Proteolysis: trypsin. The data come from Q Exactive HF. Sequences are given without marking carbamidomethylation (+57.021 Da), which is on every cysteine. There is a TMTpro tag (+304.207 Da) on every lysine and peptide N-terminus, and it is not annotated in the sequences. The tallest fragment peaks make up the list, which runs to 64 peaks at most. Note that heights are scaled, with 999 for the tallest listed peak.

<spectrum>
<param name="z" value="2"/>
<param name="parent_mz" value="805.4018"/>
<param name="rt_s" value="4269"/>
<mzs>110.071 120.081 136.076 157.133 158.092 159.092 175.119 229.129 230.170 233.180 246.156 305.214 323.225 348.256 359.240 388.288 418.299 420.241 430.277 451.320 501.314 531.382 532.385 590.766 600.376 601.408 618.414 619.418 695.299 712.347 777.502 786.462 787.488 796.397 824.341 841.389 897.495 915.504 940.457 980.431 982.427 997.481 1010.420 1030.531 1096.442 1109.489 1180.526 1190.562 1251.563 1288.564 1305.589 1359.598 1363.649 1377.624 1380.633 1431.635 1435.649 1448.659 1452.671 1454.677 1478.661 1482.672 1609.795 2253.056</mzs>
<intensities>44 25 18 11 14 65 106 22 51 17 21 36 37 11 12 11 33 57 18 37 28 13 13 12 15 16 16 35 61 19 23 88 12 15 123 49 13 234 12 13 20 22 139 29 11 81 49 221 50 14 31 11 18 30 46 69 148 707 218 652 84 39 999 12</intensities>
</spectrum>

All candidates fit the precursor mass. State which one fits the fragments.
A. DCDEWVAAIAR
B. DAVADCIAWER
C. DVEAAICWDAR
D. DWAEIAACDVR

Option A: DCDEWVAAIAR.

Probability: 0.99
Fragment annotation: 158.092 = y1-NH3; 159.092 = Imm-W; 175.119 = y1; 229.129 = y2-NH3; 246.156 = y2; 305.214 = intact tag; 359.240 = y3; 420.241 = b1; 430.277 = y4; 501.314 = y5; 695.299 = b3; 786.462 = y7; 796.397 = p-H2O++; 824.341 = b4; 897.495 = y8-H2O; 915.504 = y8; 982.427 = a5; 1010.420 = b5; 1030.531 = y9; 1109.489 = b6; 1180.526 = b7; 1190.562 = y10; 1251.563 = b8; 1609.795 = p